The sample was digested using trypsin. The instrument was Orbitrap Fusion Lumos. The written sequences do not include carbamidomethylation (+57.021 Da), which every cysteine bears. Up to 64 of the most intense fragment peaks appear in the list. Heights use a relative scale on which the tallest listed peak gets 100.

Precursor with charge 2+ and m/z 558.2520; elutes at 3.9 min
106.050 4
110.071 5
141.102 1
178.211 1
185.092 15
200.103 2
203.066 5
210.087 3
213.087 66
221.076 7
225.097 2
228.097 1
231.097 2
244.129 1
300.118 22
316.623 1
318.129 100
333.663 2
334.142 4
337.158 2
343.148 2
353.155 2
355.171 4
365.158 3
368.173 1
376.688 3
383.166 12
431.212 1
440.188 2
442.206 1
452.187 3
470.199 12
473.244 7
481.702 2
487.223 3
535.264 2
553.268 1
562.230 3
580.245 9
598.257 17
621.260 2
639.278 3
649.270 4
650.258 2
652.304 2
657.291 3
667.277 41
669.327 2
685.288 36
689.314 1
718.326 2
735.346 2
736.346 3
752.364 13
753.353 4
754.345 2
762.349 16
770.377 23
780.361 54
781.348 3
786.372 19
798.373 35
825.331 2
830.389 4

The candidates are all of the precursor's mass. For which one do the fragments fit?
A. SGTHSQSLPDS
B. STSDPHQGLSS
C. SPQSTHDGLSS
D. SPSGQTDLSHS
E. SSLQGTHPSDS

Option A: SGTHSQSLPDS. Count of matched b and y ions: 10 for A, 1 for B, 2 for C, 3 for D and 3 for E.

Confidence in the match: almost certain, 99%
Assigned peaks: 106.050 y1; 221.076 y2; 318.129 y3; 431.212 y4; 383.166 b4; 470.199 b5; 598.257 b6; 685.288 b7; 343.148 b7++; 798.373 b8; 203.066 y2-H2O; 300.118 y3-H2O; 228.097 b3-H2O; 365.158 b4-H2O; 452.187 b5-H2O; 580.245 b6-H2O; 667.277 b7-H2O; 334.142 b7-H2O++; 780.361 b8-H2O; 781.348 b8-NH3; 355.171 a4; 442.206 a5; 657.291 a7; 770.377 a8; 185.092 internal PD-CO; 213.087 internal PD; 225.097 internal HS; 353.155 internal HSQ; 440.188 internal HSQS; 110.071 Imm-H